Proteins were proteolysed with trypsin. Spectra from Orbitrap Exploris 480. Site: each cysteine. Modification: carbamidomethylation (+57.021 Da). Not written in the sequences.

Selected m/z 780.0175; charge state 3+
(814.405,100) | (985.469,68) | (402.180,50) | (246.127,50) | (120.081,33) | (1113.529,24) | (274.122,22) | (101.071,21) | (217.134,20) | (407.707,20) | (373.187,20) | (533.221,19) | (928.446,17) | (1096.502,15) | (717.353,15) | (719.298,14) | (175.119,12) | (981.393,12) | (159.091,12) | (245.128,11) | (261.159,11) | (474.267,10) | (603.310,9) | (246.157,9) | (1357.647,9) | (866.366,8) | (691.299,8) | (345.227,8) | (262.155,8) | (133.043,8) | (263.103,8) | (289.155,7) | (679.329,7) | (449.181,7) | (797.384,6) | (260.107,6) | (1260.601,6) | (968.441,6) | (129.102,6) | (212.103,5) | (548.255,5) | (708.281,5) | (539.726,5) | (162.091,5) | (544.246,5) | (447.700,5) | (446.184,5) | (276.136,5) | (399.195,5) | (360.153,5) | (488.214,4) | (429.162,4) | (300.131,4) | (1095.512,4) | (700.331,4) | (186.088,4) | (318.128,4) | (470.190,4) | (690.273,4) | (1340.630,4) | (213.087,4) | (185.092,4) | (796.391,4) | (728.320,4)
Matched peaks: 175.119 (y1 +R); 246.157 (y2 +A); 345.227 (y3 +V); 474.267 (y4 +E); 603.310 (y5 +E); 717.353 (y6 +N); 814.405 (y7 +P); 407.707 (y7^2); 928.446 (y8 +N); 985.469 (y9 +G); 1113.529 (y10 +Q); 1260.601 (y11 +F); 1357.647 (y12 +P); 679.329 (y12^2); 274.122 (b2 +CI); 402.180 (b3 +Q); 533.221 (b4 +M); 719.298 (b5 +W); 866.366 (b6 +F); 981.393 (b7 +D); 700.331 (y6-17); 796.391 (y7-18); 797.384 (y7-17); 399.195 (y7-17^2); 968.441 (y9-17); 1095.512 (y10-18); 1096.502 (y10-17); 1340.630 (y12-17); 133.043 (a1); 246.127 (a2); 185.092 (internal DP-28); 186.088 (internal QG); 212.103 (internal NP); 213.087 (internal DP); 217.134 (internal PF-28); 245.128 (internal PF); 260.107 (internal QM); 263.103 (internal FD); 276.136 (internal FQ); 300.131 (internal QGN); 318.128 (internal MW); 360.153 (internal FDP); 373.187 (internal PFQ); 446.184 (internal QMW); 449.181 (internal WFD); 470.190 (internal PNEE); 488.214 (internal DPFQ); 101.071 (imm. Q); 120.081 (imm. F); 159.091 (imm. W)
Call: CIQMWFDPFQGNPNEEVAR
Assignment confidence: 0.99
Theoretical neutral mass: 2337.0307 Da; Share of listed intensity explained: 90%; Cleavages seen: 17 of 18; Precursor neutral mass: 2337.031 Da; Order not shown by the fragments: C1-I2